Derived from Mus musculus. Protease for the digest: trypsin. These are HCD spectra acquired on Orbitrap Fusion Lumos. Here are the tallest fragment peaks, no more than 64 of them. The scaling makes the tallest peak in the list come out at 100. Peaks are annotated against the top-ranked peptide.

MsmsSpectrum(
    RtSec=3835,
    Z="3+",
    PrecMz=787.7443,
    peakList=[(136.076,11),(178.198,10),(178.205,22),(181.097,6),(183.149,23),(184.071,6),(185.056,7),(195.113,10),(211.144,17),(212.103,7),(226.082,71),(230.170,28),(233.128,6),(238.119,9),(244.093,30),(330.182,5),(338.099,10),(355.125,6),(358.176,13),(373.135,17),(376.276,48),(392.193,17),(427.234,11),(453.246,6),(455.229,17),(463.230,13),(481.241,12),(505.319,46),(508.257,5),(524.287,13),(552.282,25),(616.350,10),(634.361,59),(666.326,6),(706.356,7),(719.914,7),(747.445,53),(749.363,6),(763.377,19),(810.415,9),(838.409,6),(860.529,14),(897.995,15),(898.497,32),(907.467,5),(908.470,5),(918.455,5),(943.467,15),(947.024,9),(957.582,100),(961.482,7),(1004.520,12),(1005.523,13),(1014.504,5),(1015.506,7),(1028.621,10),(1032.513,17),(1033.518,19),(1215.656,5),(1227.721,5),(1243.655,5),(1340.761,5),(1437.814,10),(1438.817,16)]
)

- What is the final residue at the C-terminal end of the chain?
  Lysine, written K.

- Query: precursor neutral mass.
  Computed: 2360.211 Da. Method: (m/z − 1.00728) × 3.

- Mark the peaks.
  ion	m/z
y1	376.276
y2	505.319
y3	634.361
y4	747.445
y5	860.529
y6	957.582
y7	1028.621
y11	1340.761
y12	1437.814
y15^2	897.995
b2	244.093
b3	373.135
y3-H2O	616.350
b2-H2O	226.082
b3-H2O	355.125
int. PL-CO	183.149
int. PP	195.113
int. PL	211.144
int. PGG	212.103
int. PPY	358.176
int. PPPY	455.229
int. PGGPTA	481.241
int. PPPPY	552.282
imm Y	136.076
cleaved tag	230.170
y15^2 iso1	898.497
y12 iso1	1438.817

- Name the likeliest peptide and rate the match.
    (+42.01)-SNEPPPPYPGGPTAPLLEEK(+229.16) (99%)

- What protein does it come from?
  Cell death-inducing p53-target protein 1 (Cdip1, Q9DB75), residues 2 to 21.

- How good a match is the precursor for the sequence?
  Expected m/z 787.7440; deviation +0.3 ppm.